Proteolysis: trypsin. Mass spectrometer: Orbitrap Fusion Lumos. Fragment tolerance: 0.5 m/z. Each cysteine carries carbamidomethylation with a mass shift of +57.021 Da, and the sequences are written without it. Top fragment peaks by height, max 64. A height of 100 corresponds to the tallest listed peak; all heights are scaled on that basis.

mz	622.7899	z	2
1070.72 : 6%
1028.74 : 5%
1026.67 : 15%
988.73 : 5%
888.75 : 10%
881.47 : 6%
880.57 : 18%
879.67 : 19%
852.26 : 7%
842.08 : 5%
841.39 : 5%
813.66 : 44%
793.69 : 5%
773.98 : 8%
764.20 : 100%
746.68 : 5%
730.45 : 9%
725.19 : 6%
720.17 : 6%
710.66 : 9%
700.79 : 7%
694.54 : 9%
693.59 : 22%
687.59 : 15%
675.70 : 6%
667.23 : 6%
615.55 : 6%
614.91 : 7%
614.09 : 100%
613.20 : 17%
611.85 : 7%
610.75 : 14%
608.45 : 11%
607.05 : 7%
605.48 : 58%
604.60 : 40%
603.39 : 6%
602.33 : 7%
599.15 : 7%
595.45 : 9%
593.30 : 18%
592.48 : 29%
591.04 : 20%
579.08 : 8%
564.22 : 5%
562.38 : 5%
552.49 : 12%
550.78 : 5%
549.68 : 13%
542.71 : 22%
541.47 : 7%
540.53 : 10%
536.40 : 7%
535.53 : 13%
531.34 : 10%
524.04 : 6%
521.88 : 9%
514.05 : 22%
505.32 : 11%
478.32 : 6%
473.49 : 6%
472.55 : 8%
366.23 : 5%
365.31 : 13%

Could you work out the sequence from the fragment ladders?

In neutral form, the 2+ precursor at m/z 622.7899 has a mass of 1243.565 Da.

From a start of water plus a proton (19.018), the y ions read from the C-terminal end:
y2 365.31: +346.29 = a gap, perhaps C(+57.02) + W
y3 478.32: +113.01 = L/I
y4 535.53: +57.21 = G
y5 592.48: +56.95 = G
y6 693.59: +101.11 = T
y7 764.20: +70.61 = A
y8 879.67: +115.47 = D
y9 1026.67: +147.00 = tentatively F, or M(+15.99)
Mass difference, last y ion to MH+: 217.90 = a gap, perhaps A + F, or A + M(+15.99), or M + S

Stepping through the b ions from the N-terminus, beginning from a proton (1.007):
b 552.49: +551.48 = a stretch that the mass alone does not identify
b 710.66: +158.17 = a gap, perhaps A + S, or G + T
b 1070.72: +360.06 = a stretch that the mass alone does not identify
Gap between the last b ion and the whole peptide (MH+, less water): 155.84 = R

Given the precursor mass, the b ion at 1070.72 and the y ion at 365.31 break bonds that are 190.45 apart: a stretch that the mass alone does not identify

That gives {217.90}{147.00}DATGGL{190.45}R; these steps do not settle the rest. Each L may be isoleucine.

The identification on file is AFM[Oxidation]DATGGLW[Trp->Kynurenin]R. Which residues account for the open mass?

- AF: calculated 218.106, observed 217.90
- M[Oxidation]: calculated 147.035, observed 147.00
- W[Trp->Kynurenin]: calculated 190.074, observed 190.45
Whole peptide: calculated 1243.566 Da, measured 1243.565.

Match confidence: 0.90
Ions assigned: 365.31 is y2; 478.32 is y3; 535.53 is y4; 592.48 is y5; 693.59 is y6; 764.20 is y7; 879.67 is y8; 1026.67 is y9; 514.05 is y9++; 552.49 is b5; 710.66 is b7; 1070.72 is b10; 746.68 is y7-H2O; 614.09 is parent-H2O++; 694.54 is y6 isotope